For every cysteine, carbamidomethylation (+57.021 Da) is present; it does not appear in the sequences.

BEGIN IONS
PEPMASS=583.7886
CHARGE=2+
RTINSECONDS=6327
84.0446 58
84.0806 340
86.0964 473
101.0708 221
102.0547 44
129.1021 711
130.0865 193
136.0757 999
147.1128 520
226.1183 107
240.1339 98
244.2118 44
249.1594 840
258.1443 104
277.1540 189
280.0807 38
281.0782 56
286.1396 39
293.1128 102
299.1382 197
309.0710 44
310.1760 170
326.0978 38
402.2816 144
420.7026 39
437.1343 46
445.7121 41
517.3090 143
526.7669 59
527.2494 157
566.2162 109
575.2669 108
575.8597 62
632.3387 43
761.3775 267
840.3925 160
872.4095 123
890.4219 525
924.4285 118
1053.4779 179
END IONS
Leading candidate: LYEEDDRVK - 0.99
Elemental formula: C50H79N13O19; Monoisotopic mass: 1165.5615 Da; Mass error: +1.0 ppm; Bonds covered: 7 of 8; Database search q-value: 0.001; Measured neutral mass: 1165.563 Da; Order not fixed by the main ion series: R7-V8
Matched peaks: 136.0757: Imm-Y | 249.1594: a2 | 129.1021: y1-H2O | 890.4219: y7 | 147.1128: y1 | 86.0964: Imm-L/I | 84.0806: Imm-K-NH3 | 761.3775: y6 | 130.0865: y1-NH3 | 277.1540: b2 | 1053.4779: y8 | 527.2494: y8++ | 402.2816: y3 | 517.3090: y4 | 872.4095: y7-H2O | 293.1128: YE internal | 84.0446: Imm-E-H2O | 102.0547: Imm-E | 632.3387: y5 | 445.7121: y7++

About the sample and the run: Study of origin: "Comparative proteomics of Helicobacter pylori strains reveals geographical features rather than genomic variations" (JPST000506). The sample: organism: Helicobacter pylori. The protein sample was treated with trypsin for digestion.